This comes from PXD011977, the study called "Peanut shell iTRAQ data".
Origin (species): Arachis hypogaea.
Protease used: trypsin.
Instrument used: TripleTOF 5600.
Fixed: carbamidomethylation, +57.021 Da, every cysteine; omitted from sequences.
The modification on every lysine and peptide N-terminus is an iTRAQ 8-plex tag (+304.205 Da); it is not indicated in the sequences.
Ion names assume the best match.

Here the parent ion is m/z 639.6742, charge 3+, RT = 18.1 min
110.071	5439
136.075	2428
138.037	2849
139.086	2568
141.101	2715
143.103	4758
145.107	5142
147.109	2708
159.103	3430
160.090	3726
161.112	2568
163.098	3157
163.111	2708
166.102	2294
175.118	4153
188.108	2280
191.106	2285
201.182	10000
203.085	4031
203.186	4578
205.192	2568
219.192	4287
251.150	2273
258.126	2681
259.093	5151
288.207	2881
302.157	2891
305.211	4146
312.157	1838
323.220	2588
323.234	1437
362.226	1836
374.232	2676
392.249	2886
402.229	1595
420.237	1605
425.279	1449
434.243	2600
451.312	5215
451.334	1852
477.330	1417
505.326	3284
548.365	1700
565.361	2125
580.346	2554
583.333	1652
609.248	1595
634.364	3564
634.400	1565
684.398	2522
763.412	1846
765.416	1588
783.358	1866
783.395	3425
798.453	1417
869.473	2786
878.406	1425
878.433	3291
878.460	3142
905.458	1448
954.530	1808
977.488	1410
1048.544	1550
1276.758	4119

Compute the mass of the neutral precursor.
The value is 1916.001 Da, the product of (m/z − 1.00728) and 3.

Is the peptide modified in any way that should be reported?
No reportable modification.

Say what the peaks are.
y1 at 175.118 | y2 at 288.207 | y5 at 583.333 | y8 at 869.473 | b1 at 392.249 | b2 at 505.326 | b3 at 634.364 | b4 at 763.412 | b5 at 878.433 | b7 at 1048.544 | a2 at 477.330 | immonium H at 110.071 | intact tag at 305.211

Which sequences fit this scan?
1. SLEEDVAANTTGHLR [near certain, 99%]

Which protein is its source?
Annexin (A0A977WLL4), residues 131 to 145 (not unique: other genes encoding it, 1).

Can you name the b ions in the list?
b1, b2, b3, b4, b5 and b7.